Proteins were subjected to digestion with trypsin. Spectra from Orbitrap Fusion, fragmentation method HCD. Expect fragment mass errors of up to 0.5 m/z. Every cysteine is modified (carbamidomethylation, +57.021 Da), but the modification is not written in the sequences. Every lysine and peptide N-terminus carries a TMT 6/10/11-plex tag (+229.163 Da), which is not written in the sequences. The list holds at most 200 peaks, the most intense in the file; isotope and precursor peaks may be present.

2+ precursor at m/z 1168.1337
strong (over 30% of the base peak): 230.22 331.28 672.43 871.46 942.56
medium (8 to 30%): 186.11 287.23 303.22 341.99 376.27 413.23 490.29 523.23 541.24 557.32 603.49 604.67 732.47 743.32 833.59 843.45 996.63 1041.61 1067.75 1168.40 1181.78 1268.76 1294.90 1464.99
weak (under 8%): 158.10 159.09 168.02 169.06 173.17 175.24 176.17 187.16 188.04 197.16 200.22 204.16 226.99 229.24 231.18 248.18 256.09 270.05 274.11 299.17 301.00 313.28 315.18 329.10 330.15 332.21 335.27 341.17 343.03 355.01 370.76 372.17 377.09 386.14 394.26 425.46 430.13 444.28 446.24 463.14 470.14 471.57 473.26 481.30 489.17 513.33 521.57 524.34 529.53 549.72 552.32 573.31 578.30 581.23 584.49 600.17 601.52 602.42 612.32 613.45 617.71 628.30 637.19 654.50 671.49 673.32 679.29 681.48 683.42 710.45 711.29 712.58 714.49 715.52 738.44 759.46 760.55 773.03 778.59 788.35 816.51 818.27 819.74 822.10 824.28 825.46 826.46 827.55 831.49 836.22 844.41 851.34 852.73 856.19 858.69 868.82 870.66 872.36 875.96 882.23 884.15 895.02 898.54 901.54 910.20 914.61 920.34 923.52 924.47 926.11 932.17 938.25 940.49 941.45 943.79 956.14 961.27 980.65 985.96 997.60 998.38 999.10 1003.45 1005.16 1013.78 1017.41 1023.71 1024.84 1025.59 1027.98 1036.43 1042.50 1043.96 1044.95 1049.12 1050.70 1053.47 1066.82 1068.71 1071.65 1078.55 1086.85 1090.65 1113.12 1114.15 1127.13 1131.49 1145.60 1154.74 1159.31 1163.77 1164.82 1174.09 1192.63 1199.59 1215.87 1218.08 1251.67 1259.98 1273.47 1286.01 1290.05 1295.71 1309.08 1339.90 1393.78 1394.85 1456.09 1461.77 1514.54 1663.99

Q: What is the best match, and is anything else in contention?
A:
#1 TPEDAQAVINAYTEINK (prob. 0.99)

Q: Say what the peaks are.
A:
  303.22 a1
  331.28 b1
  376.27 y1
  377.09 y1 13C
  490.29 y2
  557.32 b3
  603.49 y3
  604.67 y3 13C
  654.50 b4-H2O
  672.43 b4
  673.32 b4 13C
  714.49 y4-H2O
  732.47 y4
  743.32 b5
  816.51 y5-NH3
  833.59 y5
  843.45 a6
  871.46 b6
  872.36 b6 13C
  914.61 a7
  942.56 b7
  996.63 y6
  997.60 y6 13C
  1041.61 b8
  1042.50 b8 13C
  1050.70 y7-NH3
  1067.75 y7
  1068.71 y7 13C
  1154.74 b9
  1181.78 y8
  1268.76 b10
  1294.90 y9
  1295.71 y9 13C
  1464.99 y11
  1663.99 y13

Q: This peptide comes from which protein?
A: La-related protein 7 (LARP7, Q4G0J3), residues 499 to 515.

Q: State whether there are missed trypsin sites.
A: None were missed.

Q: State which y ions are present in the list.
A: y1, y2, y3, y4, y5, y6, y7, y8, y9, y11 and y13.